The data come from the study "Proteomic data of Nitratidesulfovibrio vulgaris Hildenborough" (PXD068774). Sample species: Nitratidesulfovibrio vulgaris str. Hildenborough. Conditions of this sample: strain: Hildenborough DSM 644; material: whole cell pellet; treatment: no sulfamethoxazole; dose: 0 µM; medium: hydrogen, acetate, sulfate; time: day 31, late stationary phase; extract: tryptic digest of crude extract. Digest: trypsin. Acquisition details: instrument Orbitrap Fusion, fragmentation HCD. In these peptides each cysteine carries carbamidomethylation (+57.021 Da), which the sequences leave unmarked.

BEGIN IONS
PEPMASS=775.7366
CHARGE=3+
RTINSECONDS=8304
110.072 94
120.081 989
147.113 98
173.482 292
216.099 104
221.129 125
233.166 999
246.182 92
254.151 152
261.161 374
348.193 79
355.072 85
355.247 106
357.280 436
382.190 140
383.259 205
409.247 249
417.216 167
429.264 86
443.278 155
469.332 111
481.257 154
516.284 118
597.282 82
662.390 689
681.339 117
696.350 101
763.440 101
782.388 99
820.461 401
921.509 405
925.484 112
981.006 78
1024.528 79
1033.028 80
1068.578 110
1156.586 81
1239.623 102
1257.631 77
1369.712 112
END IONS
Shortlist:
#1 FLSQPFHVAETFTGTPGVYVK [99%]
PTMs: none
Elemental formula: C111H161N25O30
Calculated mass: 2324.1841 Da
Backbone bonds with an ion: 13 of 20
Protein: ATP synthase subunit beta (atpD, Q72E04)
Peak identities:
mz,ion
110.072,H immonium
120.081,F immonium
147.113,y1
216.099,internal SQ
233.166,a2
246.182,y2
254.151,internal PGV
261.161,b2
348.193,b3
382.190,internal PFH
409.247,y3
417.216,internal PGVY
481.257,internal PFHV
516.284,internal PGVYV
662.390,y6
681.339,internal PFHVAE
763.440,y7
820.461,y8
921.509,y9
925.484,y17++
981.006,y18-NH3++
1033.028,y19++
1068.578,y10
1156.586,b10
1239.623,b11-H2O
1257.631,b11
1369.712,y13